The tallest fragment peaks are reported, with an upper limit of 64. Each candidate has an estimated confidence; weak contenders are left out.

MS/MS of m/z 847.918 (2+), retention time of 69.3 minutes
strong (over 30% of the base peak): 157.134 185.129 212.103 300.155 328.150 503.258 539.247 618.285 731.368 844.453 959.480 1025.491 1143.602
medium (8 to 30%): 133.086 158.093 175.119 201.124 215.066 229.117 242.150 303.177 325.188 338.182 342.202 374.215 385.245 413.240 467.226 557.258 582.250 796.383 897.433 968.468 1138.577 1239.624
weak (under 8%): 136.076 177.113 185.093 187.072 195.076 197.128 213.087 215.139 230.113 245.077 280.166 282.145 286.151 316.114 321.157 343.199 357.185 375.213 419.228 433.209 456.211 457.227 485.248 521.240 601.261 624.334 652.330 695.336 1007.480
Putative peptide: (fo)-GELQTIGATTLDEYR
Estimated probability: 70%
Matched peaks: y_1 +R at 175.12; y_2 +Y at 338.18; y_3 +E at 467.23; y_4 +D at 582.25; y_5 +L at 695.34; y_6 +T at 796.38; y_7 +T at 897.43; y_8 +A at 968.47; y_9 +G at 1025.49; y_10 +I at 1138.58; y_11 +T at 1239.62; b_2 +(fo)-GE at 215.07; b_3 +L at 328.15; b_4 +Q at 456.21; b_5 +T at 557.26; y_1-NH3 at 158.09; y_2-NH3 at 321.16; y_9-H2O at 1007.48; b_5-H2O at 539.25; b_6-H2O at 652.33; a_2 at 187.07; a_3 at 300.16; GAT-H2O internal at 212.10; GAT internal at 230.11; IGA internal at 242.15; LQT-H2O internal at 325.19; LQT internal at 343.20; immonium Y at 136.08

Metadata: The sample was sourced from Mycolicibacterium smegmatis MC2 155. Conditions of this sample: strain: MC2155; treatment: anti-FLAG co-immunoprecipitation. The proteins had been digested by trypsin. Tandem mass spectra were obtained on Q Exactive.